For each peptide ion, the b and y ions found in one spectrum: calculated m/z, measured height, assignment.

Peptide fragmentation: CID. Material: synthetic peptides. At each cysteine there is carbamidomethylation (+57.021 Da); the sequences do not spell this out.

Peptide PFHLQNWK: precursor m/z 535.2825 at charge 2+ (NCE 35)
245.128 (8%) = b(2)
288.150 (1%) = y(4)²⁺
312.169 (1%) = b(5)²⁺
333.192 (5%) = y(2)
369.190 (1%) = b(6)²⁺
382.187 (17%) = b(3)
413.222 (100%) = y(6)²⁺
447.235 (9%) = y(3)
462.230 (3%) = b(7)²⁺
486.756 (26%) = y(7)²⁺
495.271 (10%) = b(4)
575.294 (16%) = y(4)
623.330 (6%) = b(5)
688.378 (39%) = y(5)
737.373 (5%) = b(6)
825.437 (50%) = y(6)
923.452 (8%) = b(7)
972.505 (4%) = y(7)

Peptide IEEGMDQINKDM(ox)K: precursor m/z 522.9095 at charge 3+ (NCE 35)
147.113 (1%) = y(1)
205.091 (1%) = y(3)²⁺
243.134 (14%) = b(2)
269.139 (1%) = y(4)²⁺
294.148 (5%) = y(2)
372.177 (2%) = b(3)
409.175 (1%) = y(3)
429.198 (1%) = b(4)
446.731 (2%) = y(7)²⁺
504.245 (4%) = y(8)²⁺
537.270 (1%) = y(4)
560.238 (1%) = b(5)
569.765 (1%) = y(9)²⁺
598.276 (10%) = y(10)²⁺
637.290 (6%) = b(11)²⁺
651.313 (1%) = y(5)
662.797 (100%) = y(11)²⁺
675.265 (1%) = b(6)
710.808 (1%) = b(12)²⁺
727.319 (29%) = y(12)²⁺
764.397 (1%) = y(6)
803.324 (1%) = b(7)
892.456 (1%) = y(7)
916.408 (1%) = b(8)
1030.451 (1%) = b(9)

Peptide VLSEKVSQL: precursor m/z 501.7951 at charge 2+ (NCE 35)
213.160 (29%) = b(2)
260.160 (3%) = y(2)
300.192 (7%) = b(3)
347.193 (4%) = y(3)
352.203 (1%) = y(6)²⁺
372.219 (1%) = b(7)²⁺
395.719 (4%) = y(7)²⁺
429.234 (3%) = b(4)
436.248 (22%) = b(8)²⁺
446.261 (5%) = y(4)
452.261 (5%) = y(8)²⁺
557.329 (6%) = b(5)
574.356 (5%) = y(5)
656.398 (6%) = b(6)
703.398 (5%) = y(6)
743.430 (7%) = b(7)
790.430 (100%) = y(7)
871.488 (12%) = b(8)
903.515 (3%) = y(8)

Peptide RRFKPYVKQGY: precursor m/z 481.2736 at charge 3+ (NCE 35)
157.108 (1%) = b(2)²⁺
182.081 (15%) = y(1)
230.643 (2%) = b(3)²⁺
239.103 (15%) = y(2)
248.132 (1%) = y(4)²⁺
294.690 (11%) = b(4)²⁺
313.210 (3%) = b(2)
343.216 (1%) = b(5)²⁺
367.161 (5%) = y(3)
424.748 (8%) = b(6)²⁺
460.278 (32%) = b(3)
474.282 (33%) = b(7)²⁺
491.771 (1%) = y(8)²⁺
495.256 (5%) = y(4)
538.330 (100%) = b(8)²⁺
565.306 (1%) = y(9)²⁺
588.373 (5%) = b(4)
594.325 (8%) = y(5)
602.359 (55%) = b(9)²⁺
630.870 (29%) = b(10)²⁺
643.356 (1%) = y(10)²⁺
685.426 (1%) = b(5)
757.388 (2%) = y(6)
848.489 (1%) = b(6)
854.441 (5%) = y(7)
947.557 (1%) = b(7)
982.536 (1%) = y(8)
1075.652 (1%) = b(8)
1129.604 (1%) = y(9)

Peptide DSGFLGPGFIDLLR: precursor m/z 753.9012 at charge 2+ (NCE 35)
260.088 (4%) = b(3)
288.203 (6%) = y(2)
401.287 (8%) = y(3)
407.156 (13%) = b(4)
417.248 (12%) = y(7)²⁺
465.774 (3%) = y(8)²⁺
494.285 (11%) = y(9)²⁺
516.314 (25%) = y(4)
520.240 (30%) = b(5)
550.827 (8%) = y(10)²⁺
577.262 (26%) = b(6)
624.361 (13%) = y(11)²⁺
629.398 (22%) = y(5)
652.872 (16%) = y(12)²⁺
674.314 (5%) = b(7)
696.388 (12%) = y(13)²⁺
731.336 (50%) = b(8)
776.466 (10%) = y(6)
833.488 (6%) = y(7)
878.404 (11%) = b(9)
930.541 (61%) = y(8)
987.562 (100%) = y(9)
991.488 (19%) = b(10)
1100.646 (34%) = y(10)
1106.515 (4%) = b(11)
1219.599 (6%) = b(12)
1247.715 (4%) = y(11)
1304.736 (1%) = y(12)
1332.683 (7%) = b(13)
1391.768 (1%) = y(13)

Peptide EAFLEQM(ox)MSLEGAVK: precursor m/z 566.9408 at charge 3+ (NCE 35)
201.087 (31%) = b(2)
246.181 (2%) = y(2)
252.145 (1%) = y(5)²⁺
308.687 (3%) = y(6)²⁺
317.218 (1%) = y(3)
348.155 (1%) = b(3)
352.203 (10%) = y(7)²⁺
374.240 (3%) = y(4)
461.239 (5%) = b(4)
491.241 (16%) = y(9)²⁺
503.282 (9%) = y(5)
555.270 (100%) = y(10)²⁺
590.282 (4%) = b(5)
616.366 (5%) = y(6)
619.791 (7%) = y(11)²⁺
676.333 (4%) = y(12)²⁺
703.398 (46%) = y(7)
718.341 (7%) = b(6)
785.386 (5%) = y(14)²⁺
834.439 (8%) = y(8)
865.376 (16%) = b(7)
981.474 (1%) = y(9)
996.417 (14%) = b(8)
1083.448 (1%) = b(9)
1109.533 (1%) = y(10)
1196.533 (1%) = b(10)
1238.576 (1%) = y(11)

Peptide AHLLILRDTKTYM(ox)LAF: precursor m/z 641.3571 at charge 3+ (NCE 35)
209.103 (13%) = b(2)
237.123 (4%) = y(2)
274.681 (1%) = b(5)²⁺
322.187 (13%) = b(3)
331.223 (1%) = b(6)²⁺
350.207 (1%) = y(3)
409.274 (3%) = b(7)²⁺
435.271 (3%) = b(4)
445.228 (1%) = y(7)²⁺
466.787 (4%) = b(8)²⁺
495.752 (1%) = y(8)²⁺
497.243 (1%) = y(4)
517.311 (4%) = b(9)²⁺
553.265 (14%) = y(9)²⁺
581.359 (4%) = b(10)²⁺
631.316 (1%) = y(10)²⁺
631.883 (4%) = b(11)²⁺
660.306 (1%) = y(5)
661.440 (3%) = b(6)
687.858 (3%) = y(11)²⁺
713.414 (3%) = b(12)²⁺
744.400 (7%) = y(12)²⁺
761.354 (5%) = y(6)
786.932 (10%) = b(13)²⁺
800.942 (39%) = y(13)²⁺
817.541 (2%) = b(7)
843.474 (28%) = b(14)²⁺
857.484 (100%) = y(14)²⁺
878.993 (89%) = b(15)²⁺
889.449 (1%) = y(7)
926.013 (1%) = y(15)²⁺
932.568 (2%) = b(8)
990.496 (2%) = y(8)
1033.615 (5%) = b(9)
1105.523 (1%) = y(9)
1161.710 (1%) = b(10)
1261.625 (1%) = y(10)
1262.758 (1%) = b(11)

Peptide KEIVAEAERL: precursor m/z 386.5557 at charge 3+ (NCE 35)
132.102 (7%) = y(1)
186.118 (1%) = b(3)²⁺
209.126 (1%) = y(3)²⁺
235.652 (3%) = b(4)²⁺
244.645 (46%) = y(4)²⁺
258.145 (2%) = b(2)
271.171 (33%) = b(5)²⁺
288.203 (12%) = y(2)
309.166 (42%) = y(5)²⁺
335.692 (100%) = b(6)²⁺
344.685 (19%) = y(6)²⁺
371.211 (79%) = b(7)²⁺
371.229 (79%) = b(3)
394.219 (1%) = y(7)²⁺
417.246 (63%) = y(3)
435.732 (7%) = b(8)²⁺
450.761 (2%) = y(8)²⁺
470.297 (66%) = b(4)
488.283 (99%) = y(4)
513.783 (28%) = b(9)²⁺
541.334 (56%) = b(5)
617.325 (20%) = y(5)
670.377 (34%) = b(6)
688.362 (3%) = y(6)
741.414 (1%) = b(7)

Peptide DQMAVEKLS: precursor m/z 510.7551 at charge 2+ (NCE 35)
219.134 (7%) = y(2)
238.639 (1%) = y(4)²⁺
244.093 (17%) = b(2)
288.174 (1%) = y(5)²⁺
347.229 (8%) = y(3)
375.133 (10%) = b(3)
389.212 (3%) = y(7)²⁺
401.692 (15%) = b(7)²⁺
446.170 (16%) = b(4)
453.242 (17%) = y(8)²⁺
458.234 (100%) = b(8)²⁺
476.271 (20%) = y(4)
545.239 (13%) = b(5)
575.340 (19%) = y(5)
646.377 (21%) = y(6)
674.281 (13%) = b(6)
777.417 (22%) = y(7)
802.376 (33%) = b(7)
905.476 (1%) = y(8)
915.460 (35%) = b(8)

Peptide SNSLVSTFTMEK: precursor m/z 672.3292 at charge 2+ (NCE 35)
202.082 (4%) = b(2)
276.155 (4%) = y(2)
289.114 (5%) = b(3)
402.198 (9%) = b(4)
407.196 (5%) = y(3)
422.199 (1%) = y(7)²⁺
501.267 (22%) = b(5)
508.244 (15%) = y(4)
528.276 (2%) = y(9)²⁺
571.792 (5%) = y(10)²⁺
588.299 (6%) = b(6)
655.312 (34%) = y(5)
689.346 (4%) = b(7)
756.360 (11%) = y(6)
836.415 (5%) = b(8)
843.392 (100%) = y(7)
937.463 (3%) = b(9)
942.460 (64%) = y(8)
1055.544 (11%) = y(9)
1068.503 (4%) = b(10)
1142.576 (15%) = y(10)
1197.546 (11%) = b(11)
1256.619 (1%) = y(11)

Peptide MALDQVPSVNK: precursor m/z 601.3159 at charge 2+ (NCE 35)
203.085 (7%) = b(2)
261.156 (11%) = y(2)
316.169 (8%) = b(3)
322.192 (1%) = y(6)²⁺
360.224 (3%) = y(3)
386.222 (2%) = y(7)²⁺
431.196 (9%) = b(4)
447.256 (6%) = y(4)
500.277 (8%) = y(9)²⁺
535.796 (3%) = y(10)²⁺
544.309 (100%) = y(5)
559.254 (9%) = b(5)
643.377 (28%) = y(6)
658.323 (18%) = b(6)
755.376 (5%) = b(7)
771.436 (10%) = y(7)
842.408 (1%) = b(8)
886.463 (14%) = y(8)
941.476 (1%) = b(9)
999.547 (8%) = y(9)
1055.519 (1%) = b(10)
1070.584 (2%) = y(10)

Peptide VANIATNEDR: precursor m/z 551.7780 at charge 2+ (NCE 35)
290.146 (1%) = y(2)
317.643 (1%) = y(5)²⁺
409.704 (1%) = y(7)²⁺
466.725 (1%) = y(8)²⁺
469.277 (22%) = b(5)
533.231 (19%) = y(4)
570.325 (5%) = b(6)
634.279 (78%) = y(5)
684.367 (2%) = b(7)
705.316 (100%) = y(6)
813.410 (3%) = b(8)
818.400 (23%) = y(7)
928.437 (3%) = b(9)
932.443 (26%) = y(8)
1003.480 (4%) = y(9)

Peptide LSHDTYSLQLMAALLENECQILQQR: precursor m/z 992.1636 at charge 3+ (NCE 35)
303.178 (10%) = y(2)
329.206 (1%) = y(5)²⁺
338.182 (1%) = b(3)
359.164 (1%) = b(6)²⁺
393.235 (1%) = y(6)²⁺
431.236 (40%) = y(3)
453.209 (1%) = b(4)
459.222 (1%) = b(8)²⁺
473.250 (1%) = y(7)²⁺
523.251 (1%) = b(9)²⁺
544.320 (39%) = y(4)
554.257 (1%) = b(5)
645.313 (2%) = b(11)²⁺
657.404 (17%) = y(5)
659.314 (4%) = y(10)²⁺
715.856 (3%) = y(11)²⁺
716.350 (8%) = b(13)²⁺
717.320 (4%) = b(6)
772.398 (3%) = y(12)²⁺
772.893 (10%) = b(14)²⁺
785.463 (11%) = y(6)
804.352 (8%) = b(7)
829.435 (10%) = b(15)²⁺
843.436 (4%) = y(14)²⁺
893.956 (7%) = b(16)²⁺
917.436 (5%) = b(8)
945.493 (14%) = y(7)
950.977 (5%) = b(17)²⁺
965.498 (3%) = y(16)²⁺
1015.499 (8%) = b(18)²⁺
1029.527 (3%) = y(17)²⁺
1045.495 (5%) = b(9)
1074.536 (7%) = y(8)
1086.069 (30%) = y(18)²⁺
1095.514 (9%) = b(19)²⁺
1129.585 (2%) = y(19)²⁺
1158.579 (6%) = b(10)
1159.543 (24%) = b(20)²⁺
1188.579 (16%) = y(9)
1216.085 (57%) = b(21)²⁺
1261.641 (1%) = y(21)²⁺
1272.627 (100%) = b(22)²⁺
1289.620 (5%) = b(11)
1317.622 (11%) = y(10)
1336.657 (69%) = b(23)²⁺
1360.657 (5%) = b(12)
1387.684 (2%) = y(23)²⁺
1400.686 (31%) = b(24)²⁺
1430.706 (5%) = y(11)
1431.694 (11%) = b(13)
1543.790 (2%) = y(12)
1544.778 (4%) = b(14)
1614.827 (1%) = y(13)
1657.862 (3%) = b(15)
1685.864 (1%) = y(14)
1786.904 (1%) = b(16)